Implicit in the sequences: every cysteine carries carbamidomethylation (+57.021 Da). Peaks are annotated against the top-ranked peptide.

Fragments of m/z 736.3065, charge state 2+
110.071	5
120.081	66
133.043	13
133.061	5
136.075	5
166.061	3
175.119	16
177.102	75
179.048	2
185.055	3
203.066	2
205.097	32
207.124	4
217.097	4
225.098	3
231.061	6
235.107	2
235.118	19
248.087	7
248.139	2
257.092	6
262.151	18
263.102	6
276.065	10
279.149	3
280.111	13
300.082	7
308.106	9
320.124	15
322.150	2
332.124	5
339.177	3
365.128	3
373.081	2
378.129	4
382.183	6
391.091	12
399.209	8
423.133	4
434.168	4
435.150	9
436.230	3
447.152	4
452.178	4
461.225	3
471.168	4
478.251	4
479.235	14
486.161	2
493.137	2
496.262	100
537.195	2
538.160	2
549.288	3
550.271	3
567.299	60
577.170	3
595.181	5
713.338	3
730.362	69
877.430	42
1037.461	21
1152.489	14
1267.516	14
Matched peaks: 175.119 [y1], 262.151 [y2], 399.209 [y3], 496.262 [y4], 567.299 [y5], 730.362 [y6], 877.430 [y7], 1037.461 [y8], 1152.489 [y9], 1267.516 [y10], 205.097 [b2], 320.124 [b3], 435.150 [b4], 595.181 [b5], 382.183 [y3-NH3], 478.251 [y4-H2O], 479.235 [y4-NH3], 549.288 [y5-H2O], 550.271 [y5-NH3], 713.338 [y6-NH3], 577.170 [b5-H2O], 177.102 [a2], 203.066 [DD-CO internal], 207.124 [PH-CO internal], 225.098 [HS internal], 231.061 [DD internal], 235.107 [YA internal], 235.118 [PH internal], 263.102 [FD internal], 276.065 [DC internal], 280.111 [CF-CO internal], 308.106 [CF internal], 322.150 [PHS internal], 378.129 [FDD internal], 391.091 [DDC internal], 423.133 [DCF internal], 471.168 [CFY internal], 538.160 [FDDC internal], 110.071 [imm H], 120.081 [imm F], 133.043 [imm C(cam)], 136.075 [imm Y]
Candidates:
* GFDDCFYAPHSR | almost certain
Modifications: only the fixed ones
Elemental formula: C65H86N18O20S
Mass error: -0.1 ppm
Explained intensity: 90%
Protein match: Homoserine O-acetyltransferase (metAA, A3DGI7)
Residues: 182-193
Organism: Acetivibrio thermocellus
Stretches of unproven order: G1-F2

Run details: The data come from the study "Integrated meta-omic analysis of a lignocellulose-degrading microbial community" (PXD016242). Conditions of this sample: organism: SEM1b microbial consortium (Ruminiclostridium thermocellum, Coprothermobacter proteolyticus, Methanothermobacter thermautotrophicus and others); material: cells from culture; medium: spruce cellulose medium; time: 13 h. Proteins were digested with trypsin. Note that the data were acquired on Q Exactive with HCD fragmentation.